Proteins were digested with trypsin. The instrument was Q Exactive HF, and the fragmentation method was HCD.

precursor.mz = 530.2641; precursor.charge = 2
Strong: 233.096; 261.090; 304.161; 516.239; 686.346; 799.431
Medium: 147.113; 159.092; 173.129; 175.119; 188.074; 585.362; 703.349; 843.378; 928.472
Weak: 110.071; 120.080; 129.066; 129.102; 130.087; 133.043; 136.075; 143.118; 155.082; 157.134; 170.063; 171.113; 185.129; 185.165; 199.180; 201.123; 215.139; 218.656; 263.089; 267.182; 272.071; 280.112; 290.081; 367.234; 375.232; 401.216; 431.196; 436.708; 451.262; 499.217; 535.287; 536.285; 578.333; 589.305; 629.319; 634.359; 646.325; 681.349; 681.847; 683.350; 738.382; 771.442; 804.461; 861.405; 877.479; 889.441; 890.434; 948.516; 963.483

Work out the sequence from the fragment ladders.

A neutral mass of 1058.514 Da follows from the precursor at m/z 530.2641 with charge 2+.

The y-ion series, read from the C-terminus, with a start of 19.018 (water plus a proton):
y1 175.119: +156.101 = R
y2 304.161: +129.042 = E
y4 516.239: +212.078 = maybe D + P; order not shown
y5 629.319: +113.080 = L/I
y6 686.346: +57.027 = G
y7 799.431: +113.085 = L/I
y8 928.472: +129.041 = E
Mass difference, last y ion to MH+: 131.05 = M

b ions in order from the N-terminus, measured from a proton (1.007):
b2 261.090: +260.083 = maybe E + M; order not shown
b4 431.196: +170.106 = maybe A + V, or G + L/I; order not shown

What the steps support is MELGL<gap 212.078>ER; they leave the rest open. L = Leu or Ile.

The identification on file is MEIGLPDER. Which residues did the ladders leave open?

212.078 = PD (calculated 212.080)
Total: 1058.507 Da calculated, 1058.514 Da from the precursor.

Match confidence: fairly confident
Ion assignments: 175.119 = y1 | 304.161 = y2 | 516.239 = y4 | 629.319 = y5 | 686.346 = y6 | 799.431 = y7 | 928.472 = y8 | 261.090 = b2 | 431.196 = b4 | 499.217 = y4-NH3 | 233.096 = a2 | 143.118 = internal-IG-CO | 171.113 = internal-IG